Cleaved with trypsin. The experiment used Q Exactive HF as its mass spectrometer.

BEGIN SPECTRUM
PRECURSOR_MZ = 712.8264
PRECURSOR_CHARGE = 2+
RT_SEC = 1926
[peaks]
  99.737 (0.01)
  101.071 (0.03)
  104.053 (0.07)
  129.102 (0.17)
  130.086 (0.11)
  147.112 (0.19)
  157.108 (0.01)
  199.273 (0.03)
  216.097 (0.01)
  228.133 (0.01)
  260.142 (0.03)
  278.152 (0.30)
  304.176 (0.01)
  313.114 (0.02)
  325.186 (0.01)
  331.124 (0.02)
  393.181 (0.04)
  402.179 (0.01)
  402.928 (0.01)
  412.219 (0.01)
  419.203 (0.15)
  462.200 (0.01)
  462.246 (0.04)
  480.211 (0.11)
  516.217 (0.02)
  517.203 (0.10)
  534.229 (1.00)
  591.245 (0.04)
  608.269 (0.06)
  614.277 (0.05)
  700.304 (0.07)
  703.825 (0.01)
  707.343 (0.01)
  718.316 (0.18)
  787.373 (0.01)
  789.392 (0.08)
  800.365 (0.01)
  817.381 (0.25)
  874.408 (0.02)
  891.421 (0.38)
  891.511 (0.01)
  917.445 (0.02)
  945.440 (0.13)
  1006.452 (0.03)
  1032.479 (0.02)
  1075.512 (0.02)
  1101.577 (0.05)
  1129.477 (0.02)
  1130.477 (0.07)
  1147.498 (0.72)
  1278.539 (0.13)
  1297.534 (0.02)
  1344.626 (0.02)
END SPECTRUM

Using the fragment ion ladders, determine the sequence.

Charge 2+ and m/z 712.8264 put the neutral mass of the precursor at 1423.638 Da.

The y series is read from the C-terminus and starts from water plus a proton (19.018):
y1 147.112: +128.094 = K
y2 278.152: +131.040 = M
y3 393.181: +115.029 = D
y4 480.211: +87.030 = S
y5 608.269: +128.058 = Q
y6 707.343: +99.074 = V
y8 891.421: +184.078 = a gap (could be P + S, in either order)
y9 1006.452: +115.031 = D
MH+ minus the last y ion: 418.19 = a stretch of undetermined residues

b ions in order from the N-terminus, measured from a proton (1.007):
b2 304.176: +303.169 = a gap (could be F + R, in either order)
b3 419.203: +115.027 = D
b4 534.229: +115.026 = D
b6 718.316: +184.087 = a gap (could be P + S, in either order)
b7 817.381: +99.065 = V
b8 945.440: +128.059 = Q
b9 1032.479: +87.039 = S
b10 1147.498: +115.019 = D
b11 1278.539: +131.041 = M
Mass difference, last b ion to MH+ minus H2O: 128.10 = K

That gives (303.169 Da)DD(184.087 Da)VQSDMK; these steps do not settle the rest.

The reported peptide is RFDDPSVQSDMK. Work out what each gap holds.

The gap of 303.169 is RF, calculated 303.170.
The gap of 184.087 is PS, calculated 184.085.
Total: 1423.640 Da calculated, 1423.638 Da from the precursor.

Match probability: 99%
Peaks accounted for: 147.11 y1 +K | 278.15 y2 +M | 393.18 y3 +D | 480.21 y4 +S | 608.27 y5 +Q | 707.34 y6 +V | 891.42 y8 +PS | 1006.45 y9 +D | 304.18 b2 +RF | 419.20 b3 +D | 534.23 b4 +D | 718.32 b6 +PS | 817.38 b7 +V | 945.44 b8 +Q | 1032.48 b9 +S | 1147.50 b10 +D | 1278.54 b11 +M | 129.10 y1-H2O | 130.09 y1-NH3 | 260.14 y2-H2O | 462.20 y4-H2O | 591.25 y5-NH3 | 402.18 b3-NH3 | 516.22 b4-H2O | 517.20 b4-NH3 | 700.30 b6-H2O | 1130.48 b10-NH3 | 789.39 a7 | 917.45 a8 | 703.83 precursor-H2O 2+ | 216.10 internal QS | 228.13 internal VQ | 313.11 internal QSD-H2O | 331.12 internal QSD | 412.22 internal PSVQ | 614.28 internal PSVQSD | 101.07 immonium Q | 104.05 immonium M